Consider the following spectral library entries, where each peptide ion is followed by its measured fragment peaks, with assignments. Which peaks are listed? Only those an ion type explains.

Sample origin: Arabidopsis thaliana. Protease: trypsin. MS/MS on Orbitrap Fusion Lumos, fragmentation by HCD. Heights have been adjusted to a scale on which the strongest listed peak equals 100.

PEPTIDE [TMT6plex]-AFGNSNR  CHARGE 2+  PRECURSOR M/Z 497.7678
112.087;18 "R-NH3 immonium", 120.081;10 "F immonium", 158.093;24 "y1-NH3", 175.119;91 "y1", 202.082;9 "int(NS)", 230.171;100 "tag ion",
272.136;23 "y2-NH3", 273.213;31 "a1", 289.163;9 "y2", 301.208;63 "b1", 319.141;6 "int(FGN)", 359.169;8 "y3-NH3",
376.195;9 "y3", 420.282;12 "a2", 448.277;45 "b2", 472.230;9 "y4-H2O", 473.212;13 "y4-NH3", 488.763;23 "precursor-H2O^2",
489.256;54 "precursor-NH3^2", 505.298;58 "b3", 530.233;7 "y5-NH3", 547.260;25 "y5", 591.346;18 "a4", 619.342;88 "b4",
677.302;11 "y6-NH3", 678.378;24 "a5", 688.363;12 "b5-H2O", 694.328;57 "y6", 706.374;43 "b5", 803.386;9 "b6-NH3"
Certainty: 99%

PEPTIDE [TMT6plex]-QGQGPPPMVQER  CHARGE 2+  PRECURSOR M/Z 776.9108
158.093;5 "y1-NH3", 175.119;31 "y1", 230.170;100 "tag ion", 330.234;22 "a1", 358.230;30 "b1", 415.194;4 "y3-NH3",
415.251;18 "b2", 432.221;5 "y3", 515.315;18 "a3", 543.310;30 "b3", 572.337;6 "a4", 600.331;58 "b4",
697.385;16 "b5", 759.382;11 "y6", 767.904;9 "precursor-H2O^2", 768.398;37 "precursor-NH3^2", 839.409;8 "y7-NH3", 856.435;18 "y7",
936.462;9 "y8-NH3", 953.488;44 "y8", 993.484;6 "y9-NH3", 994.534;9 "a8", 1010.510;40 "y9", 1022.531;21 "b8",
1138.572;9 "y10", 1178.564;5 "y11-NH3", 1195.590;47 "y11", 1249.661;5 "b10"
Certainty: 99%